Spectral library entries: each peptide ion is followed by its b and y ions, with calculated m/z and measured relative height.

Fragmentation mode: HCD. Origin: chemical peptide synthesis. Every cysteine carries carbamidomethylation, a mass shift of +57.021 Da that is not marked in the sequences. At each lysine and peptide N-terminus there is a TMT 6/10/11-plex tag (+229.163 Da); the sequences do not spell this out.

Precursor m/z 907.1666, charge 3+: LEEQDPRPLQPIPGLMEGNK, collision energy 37
343.254 = 120 b1
376.276 = 100 y1
472.297 = 90 b2
490.319 = 30 y2
537.794 = 20 y8 2+
547.340 = 110 y3
601.339 = 80 b3
676.383 = 50 y4
729.398 = 60 b4
766.917 = 10 b11 2+
807.423 = 40 y5
823.459 = 20 b12 2+
844.425 = 950 b5
890.011 = 10 y14 2+
938.537 = 1000 y15 2+
977.529 = 20 y7
1074.582 = 200 y8
1187.666 = 10 y9
1284.718 = 50 y10
1622.914 = 20 y13

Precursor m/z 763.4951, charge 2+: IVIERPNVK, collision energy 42
343.254 = 1000 b1
376.276 = 620 y1
421.774 = 150 y5 2+
442.323 = 860 b2
475.344 = 220 y2
526.327 = 40 b7 2+
555.407 = 400 b3
589.387 = 80 y3
684.449 = 370 b4
686.440 = 900 y4
840.550 = 120 b5
842.541 = 140 y5
971.584 = 80 y6
1051.646 = 60 b7
1084.668 = 100 y7
1183.736 = 250 y8

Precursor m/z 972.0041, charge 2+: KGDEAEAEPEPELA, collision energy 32
203.139 = 100 y2
332.182 = 40 y3
429.234 = 800 y4
580.322 = 320 b7 2+
587.428 = 130 b1
644.450 = 20 b2
644.843 = 1000 b8 2+
655.330 = 210 y6
693.369 = 290 b9 2+
757.891 = 820 b10 2+
759.477 = 260 b3
806.417 = 60 b11 2+
870.938 = 340 b12 2+
888.519 = 100 b4
927.480 = 90 b13 2+
959.556 = 80 b5
1088.599 = 250 b6
1159.636 = 250 b7
1288.678 = 780 b8
1514.774 = 190 b10

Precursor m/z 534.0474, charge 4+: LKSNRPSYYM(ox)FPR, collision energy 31
175.119 = 873 y1
272.172 = 317 y2
343.254 = 95 b1
350.760 = 238 b2 2+
353.234 = 1000 b5 3+
365.173 = 79 y5 2+
385.585 = 63 b6 3+
394.276 = 127 b3 2+
414.596 = 111 b7 3+
419.240 = 317 y3
451.297 = 206 b4 2+
468.950 = 222 b8 3+
523.305 = 778 b9 3+
529.348 = 238 b5 2+
538.747 = 175 y8 2+
566.276 = 317 y4
572.317 = 920 b10 3+
597.645 = 143 y12 3+
621.339 = 619 b11 3+
653.690 = 206 b12 3+
729.339 = 333 y5
784.453 = 175 b9 2+
857.971 = 317 b10 2+
892.402 = 143 y6
979.434 = 127 y7
1076.487 = 270 y8

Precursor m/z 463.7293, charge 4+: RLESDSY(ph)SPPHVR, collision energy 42
175.119 = 340 y1
193.639 = 20 b1 2+
206.127 = 60 y3 2+
254.653 = 90 y4 2+
274.187 = 150 y2
303.180 = 60 y5 2+
314.703 = 140 b3 2+
358.219 = 40 b4 2+
411.246 = 310 y3
415.732 = 1000 b5 2+
459.248 = 610 b6 2+
508.299 = 730 y4
580.763 = 110 b7 2+
605.352 = 120 y5
624.279 = 80 b8 2+
692.384 = 40 y6
830.457 = 60 b5
917.489 = 40 b6

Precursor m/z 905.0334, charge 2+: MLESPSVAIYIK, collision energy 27
361.211 = 510 b1
376.276 = 880 y1
474.295 = 520 b2
489.360 = 360 y2
603.337 = 910 b3
652.423 = 580 y3
690.369 = 1000 b4
765.507 = 200 y4
836.544 = 450 y5
973.523 = 190 b7
1044.560 = 260 b8
1119.698 = 660 y8
1157.644 = 450 b9
1206.729 = 450 y9
1320.707 = 160 b10
1335.772 = 300 y10
1433.791 = 260 b11
1448.856 = 160 y11

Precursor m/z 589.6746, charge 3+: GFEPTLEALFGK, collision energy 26
290.686 = 70 y3 2+
347.228 = 30 y4 2+
376.276 = 130 y1
433.297 = 940 y2
563.303 = 120 b3
580.366 = 1000 y3
660.355 = 10 b4
693.450 = 210 y4
761.403 = 200 b5
764.487 = 80 y5
874.487 = 150 b6
893.529 = 30 y6
1003.530 = 120 b7
1074.567 = 360 b8
1187.651 = 80 b9